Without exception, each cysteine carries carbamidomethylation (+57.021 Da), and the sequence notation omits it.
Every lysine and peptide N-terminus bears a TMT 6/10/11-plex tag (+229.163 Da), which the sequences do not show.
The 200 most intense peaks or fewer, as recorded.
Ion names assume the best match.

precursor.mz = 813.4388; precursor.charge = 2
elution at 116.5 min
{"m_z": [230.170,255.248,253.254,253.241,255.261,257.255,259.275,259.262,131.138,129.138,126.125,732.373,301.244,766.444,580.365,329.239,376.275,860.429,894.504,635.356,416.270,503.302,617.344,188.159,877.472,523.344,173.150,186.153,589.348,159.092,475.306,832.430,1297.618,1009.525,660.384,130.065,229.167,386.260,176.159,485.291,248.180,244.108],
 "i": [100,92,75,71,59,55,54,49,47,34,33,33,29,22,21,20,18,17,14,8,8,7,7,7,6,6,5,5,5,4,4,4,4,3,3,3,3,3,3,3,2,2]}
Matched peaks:
126.125,tag reporter
129.138,tag reporter
131.138,tag reporter
159.092,imm. W
230.170,tag ion
301.244,a1
329.239,b1
376.275,y1
416.270,b2
475.306,a3
485.291,b3-18
503.302,b3
523.344,y2
580.365,y3
589.348,a4
617.344,b4
732.373,b5
766.444,y4
832.430,a6
860.429,b6
877.472,y5-17
894.504,y5
1009.525,y6
Assignment: VSSNN(+0.98)QWGFK
Match probability: 99%
Alternatives: -
Modifications: deamidation on N5; Intensity explained: 47%; Bonds covered: 9 of 9; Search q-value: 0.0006; Organism: Mytilus galloprovincialis; Measured neutral mass: 1624.863 Da

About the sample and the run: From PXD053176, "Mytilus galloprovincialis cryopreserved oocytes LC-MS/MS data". The analysed material came from Mytilus galloprovincialis. The digesting enzyme was trypsin. Acquisition was done on LTQ Orbitrap Elite.